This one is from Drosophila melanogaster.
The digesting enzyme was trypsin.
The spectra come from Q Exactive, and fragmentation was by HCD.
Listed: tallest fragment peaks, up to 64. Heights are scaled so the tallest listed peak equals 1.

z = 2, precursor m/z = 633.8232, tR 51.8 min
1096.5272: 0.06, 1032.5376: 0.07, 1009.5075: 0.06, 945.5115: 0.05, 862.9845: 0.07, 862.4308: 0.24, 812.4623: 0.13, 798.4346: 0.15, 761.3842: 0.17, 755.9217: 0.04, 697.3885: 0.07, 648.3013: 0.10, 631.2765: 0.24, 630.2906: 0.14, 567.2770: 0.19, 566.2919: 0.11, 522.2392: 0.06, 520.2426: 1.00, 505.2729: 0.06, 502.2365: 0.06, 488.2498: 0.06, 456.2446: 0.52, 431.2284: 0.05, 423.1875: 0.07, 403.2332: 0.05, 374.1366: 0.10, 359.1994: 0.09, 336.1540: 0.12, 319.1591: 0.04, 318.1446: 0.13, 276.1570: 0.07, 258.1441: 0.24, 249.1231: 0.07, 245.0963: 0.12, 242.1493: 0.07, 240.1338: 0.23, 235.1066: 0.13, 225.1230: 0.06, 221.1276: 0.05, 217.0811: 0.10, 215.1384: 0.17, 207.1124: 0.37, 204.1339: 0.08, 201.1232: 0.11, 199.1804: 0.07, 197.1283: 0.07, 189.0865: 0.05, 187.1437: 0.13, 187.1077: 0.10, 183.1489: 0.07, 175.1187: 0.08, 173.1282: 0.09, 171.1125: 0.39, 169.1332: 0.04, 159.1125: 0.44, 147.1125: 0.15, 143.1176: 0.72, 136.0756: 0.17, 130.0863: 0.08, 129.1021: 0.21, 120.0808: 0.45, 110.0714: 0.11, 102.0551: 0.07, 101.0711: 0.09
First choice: GLSFTIQPM[Oxidation]EK, secure, 99%
PTMs: oxidation on M9; Elemental formula: C56H91N13O18S; Matched intensity: 76%; Bonds covered: 9 of 10; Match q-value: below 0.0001; Neutral mass: 1265.632 Da
Interpreted peaks: 101.0711 immonium Q, 102.0551 immonium E, 120.0808 immonium F, 129.1021 y1-18, 130.0863 y1-17, 143.1176 a2, 147.1125 y1, 171.1125 b2, 173.1282 LS-28 internal, 187.1437 TI-28 internal, 197.1283 TI-18 internal, 201.1232 LS internal, 207.1124 SF-28 internal, 215.1384 TI internal, 221.1276 FT-28 internal, 235.1066 SF internal, 240.1338 b3-18, 242.1493 IQ internal, 245.0963 PM[Oxidation] internal, 249.1231 FT internal, 258.1441 b3, 276.1570 y2, 318.1446 SFT-18 internal, 336.1540 SFT internal, 374.1366 PM[Oxidation]E internal, 423.1875 y3, 456.2446 y4-64, 488.2498 b5-18, 502.2365 y4-18, 520.2426 y4, 630.2906 y5-18, 631.2765 y5-17, 648.3013 y5, 697.3885 y6-64, 761.3842 y6, 798.4346 y7-64, 862.4308 y7, 1009.5075 y8, 1032.5376 y9-64, 1096.5272 y9